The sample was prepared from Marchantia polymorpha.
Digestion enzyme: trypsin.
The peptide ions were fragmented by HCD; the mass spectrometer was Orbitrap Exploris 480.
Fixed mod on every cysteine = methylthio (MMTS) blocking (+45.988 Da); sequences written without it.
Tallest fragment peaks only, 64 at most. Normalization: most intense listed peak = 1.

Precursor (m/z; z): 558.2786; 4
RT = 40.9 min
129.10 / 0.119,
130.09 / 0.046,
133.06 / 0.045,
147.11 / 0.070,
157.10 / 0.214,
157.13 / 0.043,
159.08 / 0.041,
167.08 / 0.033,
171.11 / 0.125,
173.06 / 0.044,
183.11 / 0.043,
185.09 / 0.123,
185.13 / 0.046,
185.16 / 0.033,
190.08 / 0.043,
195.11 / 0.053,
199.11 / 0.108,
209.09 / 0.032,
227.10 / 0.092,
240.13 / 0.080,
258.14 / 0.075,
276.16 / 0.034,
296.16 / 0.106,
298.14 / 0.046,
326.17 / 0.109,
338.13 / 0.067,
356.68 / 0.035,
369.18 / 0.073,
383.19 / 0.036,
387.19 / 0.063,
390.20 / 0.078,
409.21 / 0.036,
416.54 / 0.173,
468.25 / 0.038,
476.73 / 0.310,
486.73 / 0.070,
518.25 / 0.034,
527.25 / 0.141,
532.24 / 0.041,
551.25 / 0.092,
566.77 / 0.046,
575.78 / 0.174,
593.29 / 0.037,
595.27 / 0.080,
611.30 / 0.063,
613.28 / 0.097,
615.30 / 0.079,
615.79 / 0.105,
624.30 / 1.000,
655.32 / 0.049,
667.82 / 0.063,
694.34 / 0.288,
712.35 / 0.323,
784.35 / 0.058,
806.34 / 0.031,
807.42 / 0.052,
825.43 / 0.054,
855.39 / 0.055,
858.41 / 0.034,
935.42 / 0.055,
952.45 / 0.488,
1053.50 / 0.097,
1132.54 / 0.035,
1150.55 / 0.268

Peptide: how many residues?
20 amino acid residues.

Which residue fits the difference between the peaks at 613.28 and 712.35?
With a residue mass of 99.07, valine (V) matches the gap of 99.07.

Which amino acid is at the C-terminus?
Lysine, symbol K.

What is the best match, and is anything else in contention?
1) EKEPEVIASPPTPAEQHNEK [firm]

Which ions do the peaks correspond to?
129.10 -> y1-H2O | 130.09 -> y1-NH3 | 147.11 -> y1 | 157.13 -> int. IA-CO | 159.08 -> int. AS | 171.11 -> int. PT-CO | 185.09 -> b3-H2O^2 | 185.13 -> int. IA | 195.11 -> int. PP | 199.11 -> int. PT | 209.09 -> int. EP-H2O | 227.10 -> int. EP | 240.13 -> b2-H2O | 258.14 -> b2 | 276.16 -> y2 | 296.16 -> int. PPT | 298.14 -> b5-H2O^2 | 326.17 -> int. PEV | 356.68 -> b6^2 | 369.18 -> b3-H2O | 383.19 -> int. SPPT | 387.19 -> b3 | 390.20 -> y3 | 416.54 -> y11^3 | 476.73 -> y8^2 | 518.25 -> y9-H2O^2 | 527.25 -> y4 | 566.77 -> y10-H2O^2 | 575.78 -> y10^2 | 593.29 -> int. PPTPAE | 595.27 -> b5-H2O | 613.28 -> b5 | 615.79 -> y11-NH3^2 | 624.30 -> y11^2 | 655.32 -> y5 | 667.82 -> y12^2 | 694.34 -> b6-H2O | 712.35 -> b6 | 784.35 -> y6 | 807.42 -> b7-H2O | 825.43 -> b7 | 855.39 -> y7 | 935.42 -> y8-NH3 | 952.45 -> y8 | 1053.50 -> y9 | 1132.54 -> y10-H2O | 1150.55 -> y10

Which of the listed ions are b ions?
b2, b3, b5, b6 and b7.

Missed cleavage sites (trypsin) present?
Cleavage did not occur after K2; the total is 1.

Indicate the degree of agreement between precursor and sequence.
theoretical_mz=558.2801; error=-2.7 ppm.